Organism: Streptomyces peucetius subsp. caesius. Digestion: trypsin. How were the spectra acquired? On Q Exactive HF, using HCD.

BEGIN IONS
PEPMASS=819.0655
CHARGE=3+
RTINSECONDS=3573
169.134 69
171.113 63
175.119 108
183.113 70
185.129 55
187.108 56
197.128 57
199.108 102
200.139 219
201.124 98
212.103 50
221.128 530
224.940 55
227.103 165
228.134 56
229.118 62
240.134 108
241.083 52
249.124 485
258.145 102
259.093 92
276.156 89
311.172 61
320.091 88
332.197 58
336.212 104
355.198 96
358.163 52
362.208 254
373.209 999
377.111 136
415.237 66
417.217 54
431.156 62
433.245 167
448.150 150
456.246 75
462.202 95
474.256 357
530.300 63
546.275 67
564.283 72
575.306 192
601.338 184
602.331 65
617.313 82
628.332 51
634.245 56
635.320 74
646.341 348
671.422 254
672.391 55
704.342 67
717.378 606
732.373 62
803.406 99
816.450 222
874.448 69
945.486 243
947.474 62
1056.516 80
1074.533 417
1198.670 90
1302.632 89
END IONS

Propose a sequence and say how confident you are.
TFLAMASVAGGM(ox)DIEEVAATTPEK - secure, 99%

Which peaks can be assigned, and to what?
171.113 = internal-VA, 185.129 = internal-LA, 187.108 = y3++, 199.108 = internal-TP, 221.128 = a2, 227.103 = internal-PE, 228.134 = internal-VAG, 229.118 = y4-NH3++, 241.083 = internal-EE-H2O, 249.124 = b2, 258.145 = y2-H2O, 259.093 = internal-EE, 276.156 = y2, 320.091 = internal-GM(ox)D, 332.197 = internal-FLA, 355.198 = y3-H2O, 358.163 = internal-DIE, 362.208 = b3, 373.209 = y3, 377.111 = internal-GGM(ox)D, 415.237 = b4-H2O, 433.245 = b4, 456.246 = y4-H2O, 474.256 = y4, 546.275 = b5-H2O, 564.283 = b5, 575.306 = y5, 617.313 = b6-H2O, 628.332 = y6-H2O, 635.320 = b6, 646.341 = y6, 704.342 = b7-H2O, 717.378 = y7, 803.406 = b8-H2O, 816.450 = y8, 874.448 = b9-H2O, 945.486 = y9, 1056.516 = y10-H2O, 1074.533 = y10, 1302.632 = y12

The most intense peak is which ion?
m/z 373.209 is y3: the last 3 residues (PEK), charge 1+.

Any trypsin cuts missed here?
No, none.

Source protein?
Succinate--CoA ligase [ADP-forming] subunit beta (sucC, A0ABY6IA98), residues 113 to 136.

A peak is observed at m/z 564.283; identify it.
Ion: b5. m/z: 564.283. Corresponds to the first 5 residues (TFLAM), charge 1+.